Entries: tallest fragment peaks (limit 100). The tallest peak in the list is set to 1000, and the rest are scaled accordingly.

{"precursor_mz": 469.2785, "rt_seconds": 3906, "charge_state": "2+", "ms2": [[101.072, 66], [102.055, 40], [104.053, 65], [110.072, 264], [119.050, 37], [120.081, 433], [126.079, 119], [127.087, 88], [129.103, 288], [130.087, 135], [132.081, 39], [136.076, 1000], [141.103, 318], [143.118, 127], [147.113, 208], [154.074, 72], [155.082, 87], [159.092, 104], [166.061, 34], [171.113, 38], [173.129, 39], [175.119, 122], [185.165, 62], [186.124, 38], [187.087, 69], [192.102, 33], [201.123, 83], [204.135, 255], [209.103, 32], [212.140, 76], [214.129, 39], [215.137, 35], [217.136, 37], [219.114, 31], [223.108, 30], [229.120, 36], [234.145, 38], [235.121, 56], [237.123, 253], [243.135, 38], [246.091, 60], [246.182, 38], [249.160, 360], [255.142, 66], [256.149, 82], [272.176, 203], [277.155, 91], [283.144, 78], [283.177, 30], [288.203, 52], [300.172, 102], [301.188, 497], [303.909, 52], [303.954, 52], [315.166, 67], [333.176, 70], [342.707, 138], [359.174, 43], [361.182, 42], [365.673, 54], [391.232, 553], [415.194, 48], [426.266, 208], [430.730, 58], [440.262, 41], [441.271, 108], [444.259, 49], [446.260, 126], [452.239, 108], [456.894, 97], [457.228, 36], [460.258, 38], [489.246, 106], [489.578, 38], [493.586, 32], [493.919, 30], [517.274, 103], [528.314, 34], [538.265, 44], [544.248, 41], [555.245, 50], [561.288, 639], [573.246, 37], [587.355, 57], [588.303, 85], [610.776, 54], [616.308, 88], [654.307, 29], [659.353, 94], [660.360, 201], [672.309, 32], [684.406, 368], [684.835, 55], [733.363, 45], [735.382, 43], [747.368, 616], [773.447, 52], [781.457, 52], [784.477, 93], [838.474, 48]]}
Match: VGPPGLEIR
Estimated confidence: fairly confident, 90%
Modifications: none | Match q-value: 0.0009 | Organism: Mus musculus | Neutral mass: 936.542 Da
Assignments:
175.119 → y1 +R
288.203 → y2 +I
587.355 → y5 +GLE
684.406 → y6 +P
342.707 → y6++
781.457 → y7 +P
391.232 → y7++
838.474 → y8 +G
129.103 → a2
102.055 → E immonium

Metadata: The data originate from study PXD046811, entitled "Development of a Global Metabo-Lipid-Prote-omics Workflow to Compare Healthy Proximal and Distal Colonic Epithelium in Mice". Material from Mus musculus was analysed. The digest was prepared with trypsin. Instrument: Q Exactive HF-X, HCD.